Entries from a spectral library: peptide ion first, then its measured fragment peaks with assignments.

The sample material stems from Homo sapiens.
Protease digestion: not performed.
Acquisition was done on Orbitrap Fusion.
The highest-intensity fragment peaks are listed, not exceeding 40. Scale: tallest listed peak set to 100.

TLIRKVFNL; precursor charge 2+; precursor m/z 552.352
• m/z=84.044, I=1
• m/z=84.081, I=2 (immonium K-NH3)
• m/z=86.097, I=7 (immonium L/I)
• m/z=120.081, I=4 (immonium F)
• m/z=129.103, I=3
• m/z=132.103, I=1 (y(1))
• m/z=136.076, I=1
• m/z=138.056, I=2
• m/z=169.098, I=1
• m/z=173.129, I=1
• m/z=187.145, I=4 (a(2))
• m/z=215.140, I=1 (b(2))
• m/z=219.081, I=1
• m/z=297.158, I=4
• m/z=484.327, I=1 (b(4))
• m/z=612.425, I=1 (b(5))
• m/z=711.492, I=1 (b(6))
• m/z=741.446, I=1
• m/z=759.454, I=2 (y(6)-NH3)
• m/z=806.341, I=1
• m/z=830.563, I=1 (a(7))
• m/z=858.562, I=2 (b(7))
• m/z=872.537, I=2 (y(7)-NH3)
• m/z=885.445, I=2
• m/z=889.563, I=1 (y(7))
• m/z=990.616, I=5
• m/z=1103.512, I=9
• m/z=1103.701, I=100 (parent)
Estimated confidence: near certain

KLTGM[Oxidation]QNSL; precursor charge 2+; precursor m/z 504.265
• m/z=84.044, I=3 (immonium Q-NH3)
• m/z=84.080, I=20 (immonium K-NH3)
• m/z=86.096, I=11 (immonium L/I)
• m/z=91.057, I=3
• m/z=101.071, I=3 (immonium Q)
• m/z=129.102, I=23
• m/z=132.102, I=7 (y(1))
• m/z=167.055, I=4
• m/z=173.128, I=3
• m/z=173.481, I=7
• m/z=197.164, I=2
• m/z=219.133, I=7 (y(2))
• m/z=242.186, I=4 (b(2))
• m/z=299.062, I=14
• m/z=343.234, I=5 (b(3))
• m/z=344.976, I=3
• m/z=372.688, I=2
• m/z=415.038, I=2
• m/z=418.994, I=3
• m/z=483.292, I=4 (b(5)-CH4SO)
• m/z=486.252, I=3
• m/z=489.054, I=3
• m/z=495.803, I=2
• m/z=564.317, I=2
• m/z=565.666, I=2
• m/z=599.117, I=20
• m/z=675.347, I=6 (b(6))
• m/z=690.947, I=4
• m/z=766.340, I=4 (y(7))
• m/z=766.446, I=7
• m/z=789.392, I=13 (b(7))
• m/z=831.066, I=7
• m/z=834.397, I=2
• m/z=858.397, I=7
• m/z=876.425, I=41 (b(8))
• m/z=879.536, I=4
• m/z=893.875, I=2
• m/z=989.492, I=28
• m/z=1007.518, I=73 (parent)
• m/z=1007.624, I=100
Estimated confidence: near certain

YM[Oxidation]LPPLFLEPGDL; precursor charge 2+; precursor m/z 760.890
• m/z=120.080, I=5 (immonium F)
• m/z=132.102, I=4 (y(1))
• m/z=155.081, I=8
• m/z=211.144, I=4
• m/z=230.081, I=9
• m/z=247.129, I=4 (y(2))
• m/z=270.109, I=25 (int PGD)
• m/z=308.197, I=9 (int LPP)
• m/z=311.106, I=6 (b(2))
• m/z=381.141, I=6
• m/z=401.204, I=98 (y(4))
• m/z=424.191, I=7 (b(3))
• m/z=455.266, I=9 (int PPLF)
• m/z=530.246, I=13 (y(5))
• m/z=568.350, I=6 (int PPLFL)
• m/z=611.842, I=4
• m/z=643.331, I=4 (y(6))
• m/z=697.391, I=12 (int PPLFLE)
• m/z=731.380, I=12 (b(6))
• m/z=732.383, I=20
• m/z=752.892, I=4
• m/z=775.370, I=5
• m/z=790.399, I=10 (y(7))
• m/z=791.401, I=17
• m/z=878.448, I=6 (b(7))
• m/z=879.452, I=19
• m/z=991.531, I=7 (b(8))
• m/z=992.536, I=29
• m/z=1001.539, I=8
• m/z=1008.493, I=5
• m/z=1057.579, I=6
• m/z=1093.582, I=4
• m/z=1098.591, I=15
• m/z=1120.574, I=17 (b(9))
• m/z=1121.578, I=100
• m/z=1219.609, I=5
• m/z=1332.692, I=14
• m/z=1390.679, I=4
• m/z=1433.742, I=25
• m/z=1503.773, I=4
Estimated confidence: near certain

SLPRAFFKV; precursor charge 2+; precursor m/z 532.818
• m/z=84.081, I=86 (immonium K-NH3)
• m/z=86.097, I=60 (immonium L/I)
• m/z=118.087, I=8 (y(1))
• m/z=120.082, I=24 (immonium F)
• m/z=129.103, I=100
• m/z=132.103, I=9
• m/z=136.077, I=15
• m/z=173.130, I=46 (a(2))
• m/z=173.487, I=6
• m/z=197.166, I=10
• m/z=201.125, I=11 (b(2))
• m/z=219.136, I=9
• m/z=239.097, I=8
• m/z=308.175, I=7
• m/z=454.280, I=7 (b(4))
• m/z=498.306, I=10
• m/z=524.801, I=11
• m/z=588.081, I=11
• m/z=588.332, I=8
• m/z=591.344, I=7
• m/z=616.350, I=7
• m/z=619.340, I=15 (int PRAFF)
• m/z=638.358, I=8
• m/z=644.394, I=10 (a(6))
• m/z=672.390, I=18 (b(6))
• m/z=697.449, I=19
• m/z=747.437, I=51 (int PRAFFK)
• m/z=751.460, I=10
• m/z=791.462, I=29 (a(7))
• m/z=819.458, I=47 (b(7))
• m/z=822.499, I=39
• m/z=824.438, I=29
• m/z=836.487, I=6
• m/z=847.491, I=9 (y(7)-NH3)
• m/z=860.515, I=14
• m/z=864.517, I=51 (y(7))
• m/z=935.583, I=22
• m/z=937.520, I=21
• m/z=965.556, I=19
• m/z=1063.483, I=41
Estimated confidence: near certain